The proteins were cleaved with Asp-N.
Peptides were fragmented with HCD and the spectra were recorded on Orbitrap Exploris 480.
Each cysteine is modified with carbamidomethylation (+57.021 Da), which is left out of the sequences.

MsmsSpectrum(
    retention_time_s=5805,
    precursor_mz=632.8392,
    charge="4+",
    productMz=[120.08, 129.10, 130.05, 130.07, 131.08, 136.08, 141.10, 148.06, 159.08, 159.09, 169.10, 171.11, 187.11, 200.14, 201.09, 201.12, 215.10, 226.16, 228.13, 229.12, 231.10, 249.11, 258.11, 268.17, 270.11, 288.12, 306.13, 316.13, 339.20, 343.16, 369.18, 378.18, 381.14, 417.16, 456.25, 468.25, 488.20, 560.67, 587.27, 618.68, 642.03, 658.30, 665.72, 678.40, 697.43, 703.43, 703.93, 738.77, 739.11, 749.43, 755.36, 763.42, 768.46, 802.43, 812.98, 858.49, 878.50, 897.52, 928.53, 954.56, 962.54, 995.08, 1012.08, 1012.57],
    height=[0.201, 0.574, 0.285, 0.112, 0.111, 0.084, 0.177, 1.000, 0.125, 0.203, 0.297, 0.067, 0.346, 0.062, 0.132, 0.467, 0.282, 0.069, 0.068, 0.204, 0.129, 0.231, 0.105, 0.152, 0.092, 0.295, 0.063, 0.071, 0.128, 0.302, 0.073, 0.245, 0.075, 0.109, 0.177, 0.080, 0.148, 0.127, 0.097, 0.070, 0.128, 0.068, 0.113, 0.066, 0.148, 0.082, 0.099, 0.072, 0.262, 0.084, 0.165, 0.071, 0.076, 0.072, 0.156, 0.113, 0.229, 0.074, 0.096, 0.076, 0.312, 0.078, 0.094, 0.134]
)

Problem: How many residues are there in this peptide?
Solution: The peptide has 23 residues.

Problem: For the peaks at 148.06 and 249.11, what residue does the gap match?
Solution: The spacing of 101.05 matches threonine (T), whose residue mass is 101.05.

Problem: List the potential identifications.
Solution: DLNLKIASVKKVWEMPAVAEGTE
Assignment confidence: 99%
Runners-up: n/a

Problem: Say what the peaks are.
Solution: 130.05 y1-H2O, 131.08 internal-AS-CO, 141.10 internal-PA-CO, 148.06 y1, 159.08 internal-AS, 159.09 imm. W, 169.10 internal-PA, 171.11 internal-AV, 187.11 internal-SV, 200.14 internal-LN-CO, 201.09 internal-AE, 201.12 a2, 228.13 internal-LN, 229.12 b2, 231.10 y2-H2O, 249.11 y2, 258.11 internal-AEG, 268.17 internal-PAV, 288.12 y3-H2O, 306.13 y3, 316.13 internal-WE, 339.20 internal-PAVA, 343.16 b3, 417.16 y4-H2O, 456.25 b4, 468.25 internal-PAVAE, 488.20 y5-H2O, 587.27 y6-H2O, 642.03 b17+++, 658.30 y7-H2O, 697.43 b6, 755.36 y8-H2O, 768.46 b7, 812.98 b14++, 878.50 b15++, 954.56 b9, 962.54 b17++, 1012.08 b18++

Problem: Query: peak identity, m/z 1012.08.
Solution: At m/z 1012.08 the ion is b18++, which denotes the first 18 residues (DLNLKIASVKKVWEMPAV), charge 2+.

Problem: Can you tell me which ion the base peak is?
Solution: m/z 148.06 is labelled y1, which refers to the last residue (E), charge 1+.

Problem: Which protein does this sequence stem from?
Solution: Protein PRRC2C-like (LOC113493000, A0A7E5VE28), residues 1606 to 1628.

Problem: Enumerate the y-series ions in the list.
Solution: y1, y2 and y3.